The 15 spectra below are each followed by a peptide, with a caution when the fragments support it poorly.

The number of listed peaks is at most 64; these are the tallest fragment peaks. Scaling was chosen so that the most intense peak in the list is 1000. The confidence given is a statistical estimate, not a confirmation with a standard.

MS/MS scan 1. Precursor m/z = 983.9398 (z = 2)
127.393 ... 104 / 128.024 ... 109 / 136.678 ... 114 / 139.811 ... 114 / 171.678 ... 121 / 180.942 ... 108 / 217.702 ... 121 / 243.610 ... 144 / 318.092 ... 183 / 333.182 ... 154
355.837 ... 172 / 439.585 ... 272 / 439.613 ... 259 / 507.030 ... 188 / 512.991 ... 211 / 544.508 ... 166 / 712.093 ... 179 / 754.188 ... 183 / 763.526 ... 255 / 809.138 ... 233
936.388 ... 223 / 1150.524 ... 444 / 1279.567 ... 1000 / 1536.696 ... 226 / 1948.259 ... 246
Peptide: SDDIGTVETIESEEEGTR
ID confidence: 0.90
Theoretical neutral mass: 1965.8651 Da; Matched intensity: 40%; Residues whose order the peaks leave open: S1-D3, G5-V7, T9-I10, E11-E15, G16-R18
Peak annotations: y11 = 1279.57; y10 = 1150.52; y14 = 1536.70; y8 = 936.39; b3 = 318.09; y3 = 333.18

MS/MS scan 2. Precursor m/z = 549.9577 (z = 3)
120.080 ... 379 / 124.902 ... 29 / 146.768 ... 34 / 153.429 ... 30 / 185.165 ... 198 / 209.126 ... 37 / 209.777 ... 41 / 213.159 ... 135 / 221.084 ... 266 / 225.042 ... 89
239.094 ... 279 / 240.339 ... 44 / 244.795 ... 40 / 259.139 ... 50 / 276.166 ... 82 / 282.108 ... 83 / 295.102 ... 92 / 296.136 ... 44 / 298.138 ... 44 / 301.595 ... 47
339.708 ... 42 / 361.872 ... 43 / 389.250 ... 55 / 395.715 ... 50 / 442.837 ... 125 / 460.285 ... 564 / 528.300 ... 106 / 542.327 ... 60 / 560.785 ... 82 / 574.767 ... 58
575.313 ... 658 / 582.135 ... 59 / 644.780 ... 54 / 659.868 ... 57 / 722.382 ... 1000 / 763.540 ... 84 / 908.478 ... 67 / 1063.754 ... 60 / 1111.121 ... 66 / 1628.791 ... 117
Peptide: IVVTDPDSVFDALTR
ID confidence: 0.99
Theoretical neutral mass: 1646.8516 Da; Matched intensity: 62%; Residues whose order the peaks leave open: I1-V2, V3-D5, P6-D7, S8-V9, T14-R15
Peak annotations: y6 = 722.38; y5 = 575.31; y4 = 460.29; immonium F = 120.08; a2 = 185.17; b2 = 213.16; b5 = 528.30; y10^2 = 560.79; y2 = 276.17; y8 = 908.48; y3 = 389.25; y2-NH3 = 259.14

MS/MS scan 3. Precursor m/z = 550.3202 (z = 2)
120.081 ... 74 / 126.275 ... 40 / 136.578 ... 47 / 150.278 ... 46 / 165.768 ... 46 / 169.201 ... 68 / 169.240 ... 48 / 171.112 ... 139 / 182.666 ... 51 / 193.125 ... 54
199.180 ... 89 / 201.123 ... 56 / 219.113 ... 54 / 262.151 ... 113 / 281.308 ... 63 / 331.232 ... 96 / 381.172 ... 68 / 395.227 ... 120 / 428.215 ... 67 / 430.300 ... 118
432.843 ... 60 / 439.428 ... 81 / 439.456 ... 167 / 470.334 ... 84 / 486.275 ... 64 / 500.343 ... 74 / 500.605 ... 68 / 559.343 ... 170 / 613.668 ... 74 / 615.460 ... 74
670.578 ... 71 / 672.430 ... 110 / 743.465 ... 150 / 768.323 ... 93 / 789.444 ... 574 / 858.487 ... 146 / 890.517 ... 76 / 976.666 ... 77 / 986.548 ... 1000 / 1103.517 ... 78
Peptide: IGADAIEVALK
ID confidence: 0.99
Theoretical neutral mass: 1098.6285 Da; Matched intensity: 42%; Residues whose order the peaks leave open: A9-K11
Peak annotations: y10 = 986.55; y5 = 559.34; y7 = 743.47; y8 = 858.49; b2 = 171.11; y4 = 430.30; y6 = 672.43; y3 = 331.23; b5 = 428.22

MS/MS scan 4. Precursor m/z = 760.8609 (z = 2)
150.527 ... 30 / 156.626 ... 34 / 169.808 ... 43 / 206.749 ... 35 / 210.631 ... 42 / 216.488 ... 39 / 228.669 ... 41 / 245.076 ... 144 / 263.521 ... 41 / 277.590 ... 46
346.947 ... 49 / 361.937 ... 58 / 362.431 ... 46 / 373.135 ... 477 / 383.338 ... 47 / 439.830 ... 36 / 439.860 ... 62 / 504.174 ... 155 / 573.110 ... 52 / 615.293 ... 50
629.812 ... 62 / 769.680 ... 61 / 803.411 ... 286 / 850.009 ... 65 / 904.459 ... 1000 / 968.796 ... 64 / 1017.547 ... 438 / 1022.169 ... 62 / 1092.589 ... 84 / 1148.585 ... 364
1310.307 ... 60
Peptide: DEQMITGLEEEVK
ID confidence: 0.90
Theoretical neutral mass: 1519.7076 Da; Matched intensity: 72%; Residues whose order the peaks leave open: D1-E2, G7-K13
Peak annotations: y8 = 904.46; b3 = 373.14; y9 = 1017.55; y10 = 1148.59; y7 = 803.41; b4 = 504.17; b2 = 245.08; y5-H2O = 615.29

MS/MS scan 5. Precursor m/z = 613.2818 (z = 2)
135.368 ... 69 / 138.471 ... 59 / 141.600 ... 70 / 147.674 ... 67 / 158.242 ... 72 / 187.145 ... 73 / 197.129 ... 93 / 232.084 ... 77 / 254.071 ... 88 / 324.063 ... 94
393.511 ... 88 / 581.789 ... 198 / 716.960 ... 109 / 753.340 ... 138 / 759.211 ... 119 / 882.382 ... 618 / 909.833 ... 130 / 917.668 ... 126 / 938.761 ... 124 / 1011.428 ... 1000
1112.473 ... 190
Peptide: LTEEDTTSSSR
ID confidence: 0.90
Theoretical neutral mass: 1224.5470 Da; Matched intensity: 59%; Residues whose order the peaks leave open: D5-R11
Peak annotations: y9 = 1011.43; y8 = 882.38; y10 = 1112.47; y7 = 753.34; b2-H2O = 197.13; a2 = 187.15

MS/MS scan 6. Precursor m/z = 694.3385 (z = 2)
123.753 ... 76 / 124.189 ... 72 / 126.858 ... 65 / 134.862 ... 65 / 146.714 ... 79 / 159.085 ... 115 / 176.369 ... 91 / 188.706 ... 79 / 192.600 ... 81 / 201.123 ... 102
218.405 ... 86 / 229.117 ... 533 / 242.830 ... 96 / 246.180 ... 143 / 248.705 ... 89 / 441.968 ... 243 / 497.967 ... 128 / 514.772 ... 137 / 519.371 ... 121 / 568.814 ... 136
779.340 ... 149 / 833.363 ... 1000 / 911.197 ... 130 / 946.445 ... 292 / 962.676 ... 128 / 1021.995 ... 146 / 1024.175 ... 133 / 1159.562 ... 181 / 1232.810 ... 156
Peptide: VEVNLGDGNEDVK
ID confidence: 0.90
Theoretical neutral mass: 1386.6627 Da; Matched intensity: 46%; Residues whose order the peaks leave open: V1-E2, V3-N4, G6-D11, V12-K13
Peak annotations: y8 = 833.36; b2 = 229.12; y9 = 946.45; y11 = 1159.56; y2 = 246.18; a2 = 201.12

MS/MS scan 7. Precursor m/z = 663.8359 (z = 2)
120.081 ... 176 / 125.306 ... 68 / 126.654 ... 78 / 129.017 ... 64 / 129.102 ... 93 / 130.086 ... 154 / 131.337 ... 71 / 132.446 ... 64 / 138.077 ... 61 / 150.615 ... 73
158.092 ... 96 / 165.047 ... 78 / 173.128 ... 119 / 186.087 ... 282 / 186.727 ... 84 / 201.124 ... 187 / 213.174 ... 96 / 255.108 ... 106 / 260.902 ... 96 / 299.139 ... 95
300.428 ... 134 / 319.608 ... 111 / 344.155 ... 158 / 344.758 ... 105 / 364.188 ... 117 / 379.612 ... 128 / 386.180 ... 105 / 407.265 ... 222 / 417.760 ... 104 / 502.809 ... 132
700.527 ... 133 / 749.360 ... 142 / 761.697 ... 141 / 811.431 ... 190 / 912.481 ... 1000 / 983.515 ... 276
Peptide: GTNAATGAFEFIK
ID confidence: 0.90
Theoretical neutral mass: 1325.6616 Da; Matched intensity: 52%; Residues whose order the peaks leave open: G1-A4, G7-E10, F11-K13
Peak annotations: y8 = 912.48; NA internal = 186.09; y9 = 983.52; y3 = 407.27; y7 = 811.43; immonium F = 120.08; b4 = 344.16; y1-NH3 = 130.09; b3-H2O = 255.11; NA-CO internal = 158.09; y1-H2O = 129.10

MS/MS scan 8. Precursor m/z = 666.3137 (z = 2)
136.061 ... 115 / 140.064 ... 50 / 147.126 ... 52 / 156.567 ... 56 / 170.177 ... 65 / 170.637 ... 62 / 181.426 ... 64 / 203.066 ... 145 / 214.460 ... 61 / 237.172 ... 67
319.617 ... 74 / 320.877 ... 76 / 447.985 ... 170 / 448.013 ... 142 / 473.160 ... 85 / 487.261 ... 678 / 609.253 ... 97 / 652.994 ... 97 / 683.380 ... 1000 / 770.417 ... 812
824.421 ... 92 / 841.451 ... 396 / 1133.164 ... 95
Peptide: SDSNSASPVPNTR
ID confidence: 0.90
Theoretical neutral mass: 1330.6113 Da; Matched intensity: 70%; Residues whose order the peaks leave open: S1-D2, S3-S5, P8-V9, P10-R13
Peak annotations: y6 = 683.38; y7 = 770.42; y4 = 487.26; y8 = 841.45; b2 = 203.07; y8-NH3 = 824.42; b5-H2O = 473.16

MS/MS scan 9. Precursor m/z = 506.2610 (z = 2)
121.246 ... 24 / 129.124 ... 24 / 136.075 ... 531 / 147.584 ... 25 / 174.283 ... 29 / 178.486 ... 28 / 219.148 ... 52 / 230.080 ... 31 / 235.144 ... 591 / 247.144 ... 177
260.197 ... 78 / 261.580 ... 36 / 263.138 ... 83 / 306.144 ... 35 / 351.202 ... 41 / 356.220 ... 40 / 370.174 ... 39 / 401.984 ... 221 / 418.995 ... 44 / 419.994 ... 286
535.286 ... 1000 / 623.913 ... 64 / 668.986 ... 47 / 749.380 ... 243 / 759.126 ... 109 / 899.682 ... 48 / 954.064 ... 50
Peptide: YVVDPGFSK
ID confidence: 0.75
Competing matches: something unlisted 0.25
Peak annotations: y5 = 535.29; a2 = 235.14; immonium Y = 136.08; y7 = 749.38; b2 = 263.14

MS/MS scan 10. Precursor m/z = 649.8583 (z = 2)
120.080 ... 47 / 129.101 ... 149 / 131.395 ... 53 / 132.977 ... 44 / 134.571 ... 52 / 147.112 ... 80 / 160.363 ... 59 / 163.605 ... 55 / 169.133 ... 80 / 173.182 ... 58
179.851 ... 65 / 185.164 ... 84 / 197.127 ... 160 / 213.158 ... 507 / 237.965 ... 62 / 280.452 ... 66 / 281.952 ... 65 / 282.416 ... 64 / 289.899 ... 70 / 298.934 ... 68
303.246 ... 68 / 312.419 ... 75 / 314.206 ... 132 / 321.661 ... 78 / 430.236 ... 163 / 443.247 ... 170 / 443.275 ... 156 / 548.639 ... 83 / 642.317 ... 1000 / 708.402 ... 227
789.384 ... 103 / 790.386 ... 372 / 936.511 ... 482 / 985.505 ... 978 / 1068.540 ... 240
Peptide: VLTPVFPDGTPR
ID confidence: 0.90
Theoretical neutral mass: 1297.7030 Da; Matched intensity: 57%; Residues whose order the peaks leave open: V1-L2, P4-V5, P7-D8, G9-R12
Peak annotations: y6 = 642.32; y9 = 985.51; b2 = 213.16; y10-H2O = 1068.54; y4 = 430.24; PV internal = 197.13; b3 = 314.21; y7 = 789.38; a2 = 185.16; PV-CO internal = 169.13; y6^2 = 321.66; immonium F = 120.08

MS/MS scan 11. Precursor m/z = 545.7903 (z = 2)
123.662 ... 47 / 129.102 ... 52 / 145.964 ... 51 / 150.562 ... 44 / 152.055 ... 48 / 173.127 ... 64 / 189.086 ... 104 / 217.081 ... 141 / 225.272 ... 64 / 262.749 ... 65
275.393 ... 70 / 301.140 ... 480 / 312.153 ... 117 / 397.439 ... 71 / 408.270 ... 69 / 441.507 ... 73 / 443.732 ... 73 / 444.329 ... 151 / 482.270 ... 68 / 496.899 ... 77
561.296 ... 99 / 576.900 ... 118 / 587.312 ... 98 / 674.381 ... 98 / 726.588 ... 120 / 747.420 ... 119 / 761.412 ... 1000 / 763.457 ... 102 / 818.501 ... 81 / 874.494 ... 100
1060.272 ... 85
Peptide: DTISINGGSVK
ID confidence: 0.90
Theoretical neutral mass: 1089.5666 Da; Matched intensity: 43%; Residues whose order the peaks leave open: D1-T2, N6-K11
Peak annotations: y8 = 761.41; b2 = 217.08; b3-H2O = 312.15; a2 = 189.09; y9 = 874.49; y6 = 561.30; y7 = 674.38; y1-H2O = 129.10

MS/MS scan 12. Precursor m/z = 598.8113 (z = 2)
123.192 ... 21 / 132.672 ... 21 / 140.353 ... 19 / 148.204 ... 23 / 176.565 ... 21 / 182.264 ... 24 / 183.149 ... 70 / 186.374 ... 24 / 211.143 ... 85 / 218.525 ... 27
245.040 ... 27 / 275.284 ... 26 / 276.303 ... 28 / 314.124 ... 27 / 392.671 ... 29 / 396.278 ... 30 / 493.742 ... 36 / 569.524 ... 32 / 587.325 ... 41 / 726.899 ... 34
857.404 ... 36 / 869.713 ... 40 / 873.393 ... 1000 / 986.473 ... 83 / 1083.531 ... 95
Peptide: LPLPEEQNEK
ID confidence: 0.90
Theoretical neutral mass: 1195.6085 Da; Matched intensity: 72%; Residues whose order the peaks leave open: P4-K10
Peak annotations: y7 = 873.39; y9 = 1083.53; b2 = 211.14; y8 = 986.47; a2 = 183.15; y8^2 = 493.74

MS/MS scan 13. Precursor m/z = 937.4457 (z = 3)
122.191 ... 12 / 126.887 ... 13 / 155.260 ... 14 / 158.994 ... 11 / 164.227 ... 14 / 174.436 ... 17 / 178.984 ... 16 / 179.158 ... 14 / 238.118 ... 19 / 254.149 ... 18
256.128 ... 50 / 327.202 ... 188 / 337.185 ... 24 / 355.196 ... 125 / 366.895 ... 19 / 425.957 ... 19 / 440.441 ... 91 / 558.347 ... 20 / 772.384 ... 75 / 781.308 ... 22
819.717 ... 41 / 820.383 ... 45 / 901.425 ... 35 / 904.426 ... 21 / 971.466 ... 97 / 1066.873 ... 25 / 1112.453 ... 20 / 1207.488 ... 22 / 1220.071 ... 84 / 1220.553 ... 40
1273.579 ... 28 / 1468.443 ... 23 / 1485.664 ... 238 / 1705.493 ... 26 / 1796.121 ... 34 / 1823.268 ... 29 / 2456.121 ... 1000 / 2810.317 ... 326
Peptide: TPGVPGDETTEKLPDESGVEPTENSPK
ID confidence: 0.60
Competing matches: something unlisted 0.40
Peak annotations: y23 = 2456.12; prec = 2810.32; y14 = 1485.66; a4 = 327.20; b4 = 355.20; y7 = 772.38; b3 = 256.13; y8 = 901.43; y12 = 1273.58; b4-H2O = 337.19; b3-H2O = 238.12; PGV internal = 254.15

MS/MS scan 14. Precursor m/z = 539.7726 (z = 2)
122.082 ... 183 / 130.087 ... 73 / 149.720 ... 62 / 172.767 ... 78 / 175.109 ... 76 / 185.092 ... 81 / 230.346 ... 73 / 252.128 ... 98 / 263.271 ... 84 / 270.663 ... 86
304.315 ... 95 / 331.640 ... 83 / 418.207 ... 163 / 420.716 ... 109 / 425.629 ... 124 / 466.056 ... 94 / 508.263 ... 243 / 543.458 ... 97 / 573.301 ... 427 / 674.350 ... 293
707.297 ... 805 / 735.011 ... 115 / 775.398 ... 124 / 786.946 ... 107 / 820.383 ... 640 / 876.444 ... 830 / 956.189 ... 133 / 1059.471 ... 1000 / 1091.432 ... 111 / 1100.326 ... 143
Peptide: TTTTTAETPR
ID confidence: 0.90
Theoretical neutral mass: 1077.5302 Da; Matched intensity: 28%; Residues whose order the peaks leave open: A6-R10
Peak annotations: y8 = 876.44; y5 = 573.30; y6 = 674.35; y7 = 775.40; b2-H2O = 185.09; a2 = 175.11

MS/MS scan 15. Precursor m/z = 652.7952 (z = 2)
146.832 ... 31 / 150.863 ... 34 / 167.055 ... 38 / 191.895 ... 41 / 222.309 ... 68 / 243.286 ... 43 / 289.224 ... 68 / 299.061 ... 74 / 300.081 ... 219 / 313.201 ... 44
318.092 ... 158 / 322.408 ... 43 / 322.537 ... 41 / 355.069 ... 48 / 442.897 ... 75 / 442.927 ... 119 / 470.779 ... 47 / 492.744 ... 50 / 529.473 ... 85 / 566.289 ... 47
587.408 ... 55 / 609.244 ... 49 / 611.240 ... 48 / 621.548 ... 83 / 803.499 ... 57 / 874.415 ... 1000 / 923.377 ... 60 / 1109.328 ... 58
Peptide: DSDIPESEGIDK
ID confidence: 0.60
Competing matches: something unlisted 0.40
Peak annotations: y8 = 874.42; b3-H2O = 300.08; b3 = 318.09

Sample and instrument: Biological source: Arabidopsis thaliana. Co-immunoprecipitation with anti-YFP beads coupled to shotgun proteomics was used to identify proteins bound to the plastid protein MKIP1 in Arabidopsis lines expressing MKIP1-YFP, with untransformed wild-type (Col-0) plants as controls. Three independent experiments with multiple replicate plants were analysed separately. Soluble leaf proteins immunoprecipitated with anti-YFP µMACS beads; TCA precipitation, microwave trypsin digestion, optional Phoenix cleanup; nanoAcquity C18 90-min gradient, Q Exactive DDA top12 HCD; MaxQuant. enzyme=trypsin. The spectra were recorded on Q Exactive. Note that fragments of known charge are reported as if singly charged.